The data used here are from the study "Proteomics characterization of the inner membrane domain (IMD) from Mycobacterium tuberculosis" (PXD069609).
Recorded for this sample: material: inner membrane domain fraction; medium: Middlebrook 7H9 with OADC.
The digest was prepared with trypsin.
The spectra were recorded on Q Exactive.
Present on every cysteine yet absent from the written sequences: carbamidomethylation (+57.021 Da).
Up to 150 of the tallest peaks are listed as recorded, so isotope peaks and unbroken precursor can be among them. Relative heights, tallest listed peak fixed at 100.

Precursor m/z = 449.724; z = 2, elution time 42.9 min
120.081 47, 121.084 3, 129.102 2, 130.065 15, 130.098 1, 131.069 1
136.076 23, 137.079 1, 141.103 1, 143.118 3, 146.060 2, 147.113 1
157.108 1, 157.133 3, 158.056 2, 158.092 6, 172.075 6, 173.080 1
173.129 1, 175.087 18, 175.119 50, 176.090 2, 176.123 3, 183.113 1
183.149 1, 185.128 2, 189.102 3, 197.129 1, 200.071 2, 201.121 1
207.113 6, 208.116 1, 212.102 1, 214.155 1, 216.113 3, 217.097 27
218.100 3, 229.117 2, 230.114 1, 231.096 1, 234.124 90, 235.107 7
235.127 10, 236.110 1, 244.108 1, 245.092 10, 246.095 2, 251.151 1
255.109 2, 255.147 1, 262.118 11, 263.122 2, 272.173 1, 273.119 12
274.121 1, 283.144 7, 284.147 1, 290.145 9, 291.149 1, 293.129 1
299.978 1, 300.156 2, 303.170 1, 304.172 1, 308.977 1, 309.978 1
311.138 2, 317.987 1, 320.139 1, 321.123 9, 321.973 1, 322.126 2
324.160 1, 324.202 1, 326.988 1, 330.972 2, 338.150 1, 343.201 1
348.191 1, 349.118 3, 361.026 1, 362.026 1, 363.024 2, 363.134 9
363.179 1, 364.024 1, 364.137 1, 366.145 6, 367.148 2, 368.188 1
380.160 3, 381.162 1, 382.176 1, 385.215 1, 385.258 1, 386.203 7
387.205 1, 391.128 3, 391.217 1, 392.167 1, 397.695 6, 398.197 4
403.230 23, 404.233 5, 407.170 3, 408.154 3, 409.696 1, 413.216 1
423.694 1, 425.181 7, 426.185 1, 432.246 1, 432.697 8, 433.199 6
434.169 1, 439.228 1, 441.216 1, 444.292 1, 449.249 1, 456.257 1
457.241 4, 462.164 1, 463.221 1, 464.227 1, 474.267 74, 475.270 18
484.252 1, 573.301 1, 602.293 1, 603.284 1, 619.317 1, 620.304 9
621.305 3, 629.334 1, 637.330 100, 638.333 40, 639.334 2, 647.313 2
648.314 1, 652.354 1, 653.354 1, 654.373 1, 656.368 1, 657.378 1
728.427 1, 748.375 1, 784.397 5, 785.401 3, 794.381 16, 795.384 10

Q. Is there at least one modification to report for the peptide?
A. No modification to report.

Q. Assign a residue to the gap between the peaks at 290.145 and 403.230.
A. The interval measures 113.085 and matches leucine or isoleucine (L/I), residue mass 113.084.

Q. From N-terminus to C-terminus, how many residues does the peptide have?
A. Length: 7 residues.

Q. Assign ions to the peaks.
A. 637.330 (y5); 234.124 (a2); 474.267 (y4); 175.119 (y1); 120.081 (immonium F); 638.333 (y5 isotope); 136.076 (immonium Y); 403.230 (y3); 475.270 (y4 isotope); 273.119 (y2-NH3); 262.118 (b2); 235.127 (a2 isotope); 245.092 (b2-NH3); 290.145 (y2); 620.304 (y5-NH3); 283.144 (int(FY-CO)); 386.203 (y3-NH3); 425.181 (b3); 235.107 (int(YA)); 207.113 (int(YA-CO)); 158.092 (y1-NH3); 404.233 (y3 isotope); 784.397 (y6); 457.241 (y4-NH3); 121.084 (immonium F isotope); 176.123 (y1 isotope); 408.154 (b3-NH3); 621.305 (y5-NH3 isotope); 157.133 (int(AL-CO)); 785.401 (y6 isotope); 407.170 (b3-H2O); 229.117 (int(LD)); 185.128 (int(AL)); 246.095 (b2-NH3 isotope); 311.138 (int(FY)); 263.122 (b2 isotope); 639.334 (y5 2nd isotope); 300.156 (int(ALD)); 137.079 (immonium Y isotope); 387.205 (y3-NH3 isotope); 619.317 (y5-H2O); 348.191 (int(YAL)); 463.221 (int(YALD)); 426.185 (b3 isotope); 284.147 (int(FY-CO) isotope); 274.121 (y2-NH3 isotope); 236.110 (int(YA) isotope); 201.121 (int(LD-CO)); 291.149 (y2 isotope); 244.108 (b2-H2O); 208.116 (int(YA-CO) isotope); 157.108 (y1-H2O); 382.176 (int(FYA)); 441.216 (p-NH3++); 456.257 (y4-H2O); 385.215 (y3-H2O); 464.227 (int(YALD) isotope)

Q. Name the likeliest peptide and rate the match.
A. NFYALDR (prob. 99%)

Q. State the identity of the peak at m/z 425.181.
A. m/z 425.181 = b3; the first 3 residues (NFY), charge 1+.

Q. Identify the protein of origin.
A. Ribosomal silencing factor RsfS (rsfS, A0A2I7W9H7), residues 124 to 130 (shared; other genes: 1).

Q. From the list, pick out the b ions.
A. b2 and b3.

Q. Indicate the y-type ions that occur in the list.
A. y1, y2, y3, y4, y5 and y6.